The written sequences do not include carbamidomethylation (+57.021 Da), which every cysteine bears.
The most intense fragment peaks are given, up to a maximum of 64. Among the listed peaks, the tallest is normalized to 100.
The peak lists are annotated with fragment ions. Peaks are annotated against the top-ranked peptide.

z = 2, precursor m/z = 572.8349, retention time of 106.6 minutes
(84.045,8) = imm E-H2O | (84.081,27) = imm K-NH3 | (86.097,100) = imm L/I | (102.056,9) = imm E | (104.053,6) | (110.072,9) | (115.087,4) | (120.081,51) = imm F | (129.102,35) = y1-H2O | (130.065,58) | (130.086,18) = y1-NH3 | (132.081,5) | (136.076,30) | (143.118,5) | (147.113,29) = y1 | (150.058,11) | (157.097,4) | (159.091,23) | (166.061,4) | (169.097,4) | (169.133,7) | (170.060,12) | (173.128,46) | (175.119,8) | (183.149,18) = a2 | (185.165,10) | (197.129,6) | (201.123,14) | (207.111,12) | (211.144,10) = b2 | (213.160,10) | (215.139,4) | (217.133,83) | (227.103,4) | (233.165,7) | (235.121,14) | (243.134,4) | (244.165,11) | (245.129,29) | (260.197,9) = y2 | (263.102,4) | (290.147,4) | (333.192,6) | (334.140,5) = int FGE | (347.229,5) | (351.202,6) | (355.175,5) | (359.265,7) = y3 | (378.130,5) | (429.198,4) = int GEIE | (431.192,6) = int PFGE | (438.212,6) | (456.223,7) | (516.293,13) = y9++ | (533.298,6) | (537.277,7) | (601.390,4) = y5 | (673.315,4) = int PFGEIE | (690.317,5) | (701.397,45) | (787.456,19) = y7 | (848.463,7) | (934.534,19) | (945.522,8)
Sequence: LPFGEIEVLK
Confidence: 99%
Molecular formula: C55H89N11O15
Calculated monoisotopic mass: 1143.6540 Da
Error: +1.1 ppm
Share of listed intensity explained: 39%
Apparently also in the isolation window: SIPFPAWTVK (2+, m/z 573.32): 201.12 b2, 347.23 y3, 701.40 y6, 848.46 y7, 945.52 y8

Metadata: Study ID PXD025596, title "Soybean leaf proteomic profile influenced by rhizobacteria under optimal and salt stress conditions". Species sampled: Glycine max. Soybean seeds were inoculated with the rhizobacteria Rhizobium sp. SL42, Hydrogenophaga sp. SL48, or both, with or without Bradyrhizobium japonicum, and grown under optimal or 150 mM NaCl conditions. Leaf proteomes were compared between inoculated and control plants to study growth promotion and salt stress responses. Digestion enzyme: trypsin. Instrument: Q Exactive HF.